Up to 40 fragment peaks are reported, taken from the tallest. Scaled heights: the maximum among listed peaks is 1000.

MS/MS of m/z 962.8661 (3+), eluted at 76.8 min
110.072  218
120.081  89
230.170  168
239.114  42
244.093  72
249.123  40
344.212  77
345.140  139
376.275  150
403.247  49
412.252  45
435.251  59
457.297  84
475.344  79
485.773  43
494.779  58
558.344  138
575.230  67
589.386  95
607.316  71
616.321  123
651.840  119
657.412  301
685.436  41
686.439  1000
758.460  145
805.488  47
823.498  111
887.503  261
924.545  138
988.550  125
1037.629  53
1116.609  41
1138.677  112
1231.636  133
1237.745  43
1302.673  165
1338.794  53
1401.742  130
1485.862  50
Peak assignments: y1 at 376.275; y2 at 475.344; y3 at 589.386; y4 at 686.439; y5 at 823.498; y5 2+ at 412.252; y6 at 924.545; y7 at 1037.629; y8 at 1138.677; y9 at 1237.745; y10 at 1338.794; y11 at 1485.862; b1 at 344.212; b2 at 457.297; b3 at 558.344; b4 at 657.412; b5 at 758.460; b6 at 887.503; b7 at 988.550; b8 at 1116.609; b9 at 1231.636; b10 at 1302.673; b11 at 1401.742; internal-TH at 239.114; internal-QD at 244.093; internal-FT at 249.123; internal-TQD at 345.140; imm H at 110.072; imm F at 120.081; intact tag at 230.170
ID: [TMT6plex]-NLTVTETQDAVFTVTLTHPNVK[TMT6plex]
Chance of being right: 99%
Molecular formula: C123[13C]8H214N30[15N]2O40 | Explained intensity: 86% | Backbone bonds with an ion: 21 of 21 | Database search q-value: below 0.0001 | Protein's organism: Equus caballus

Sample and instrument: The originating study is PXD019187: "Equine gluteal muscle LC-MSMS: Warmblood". Sample species: Equus caballus. The sample: strain: Warmblood; material: gluteus medius muscle; mixed groups: myofibrillar myopathy and control horses in one TMT10 set; extract: RIPA buffer protein extract, tryptic peptides. The proteins were cleaved with trypsin. MS/MS acquired on Q Exactive HF.